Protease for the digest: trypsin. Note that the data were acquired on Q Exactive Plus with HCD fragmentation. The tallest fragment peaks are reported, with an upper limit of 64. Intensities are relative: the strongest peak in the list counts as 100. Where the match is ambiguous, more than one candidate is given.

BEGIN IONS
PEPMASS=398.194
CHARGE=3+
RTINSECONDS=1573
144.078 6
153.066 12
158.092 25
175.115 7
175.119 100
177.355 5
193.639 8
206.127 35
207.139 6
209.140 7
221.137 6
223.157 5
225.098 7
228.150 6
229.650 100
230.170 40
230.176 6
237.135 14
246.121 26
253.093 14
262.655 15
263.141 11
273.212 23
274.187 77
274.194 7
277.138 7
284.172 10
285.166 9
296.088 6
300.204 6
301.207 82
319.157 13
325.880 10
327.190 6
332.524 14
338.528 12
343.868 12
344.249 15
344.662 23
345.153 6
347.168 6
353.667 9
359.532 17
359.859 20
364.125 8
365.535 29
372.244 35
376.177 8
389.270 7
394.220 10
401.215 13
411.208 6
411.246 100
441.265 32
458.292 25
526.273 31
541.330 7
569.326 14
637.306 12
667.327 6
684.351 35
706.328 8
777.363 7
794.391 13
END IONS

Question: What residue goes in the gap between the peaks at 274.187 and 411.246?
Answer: Subtraction gives 137.059, which matches the residue mass of histidine (H) (137.059).

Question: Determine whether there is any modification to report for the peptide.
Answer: Yes. Reportable: a TMT 6/10/11-plex tag on the N-terminus and phosphorylation on S3.

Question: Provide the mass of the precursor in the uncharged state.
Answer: It is 1191.560 Da, since (m/z − 1.00728) × 3 gives that value.

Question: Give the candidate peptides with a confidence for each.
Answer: [+229.1629]-AAS[+79.9663]QDHVR (prob. 0.99)

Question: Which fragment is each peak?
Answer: 158.092 is y1-17; 175.119 is y1; 206.127 is y3^2; 209.140 is internal-HV-28; 225.098 is internal-DH-28; 230.170 is tag ion; 237.135 is internal-HV; 253.093 is internal-DH; 273.212 is a1; 274.187 is y2; 301.207 is b1; 319.157 is y5-17^2; 344.249 is a2; 365.535 is parent-98^3; 372.244 is b2; 394.220 is y3-17; 411.208 is b6-98^2; 411.246 is y3; 441.265 is b3-98; 526.273 is y4; 569.326 is b4-98; 637.306 is y5-17; 684.351 is b5-98; 794.391 is y7-98

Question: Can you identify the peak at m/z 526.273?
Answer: mz=526.273; ion=y4; description=the last 4 residues (DHVR), charge 1+

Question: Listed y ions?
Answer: y1, y2, y3 and y4.

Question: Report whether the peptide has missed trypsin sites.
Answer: It has none.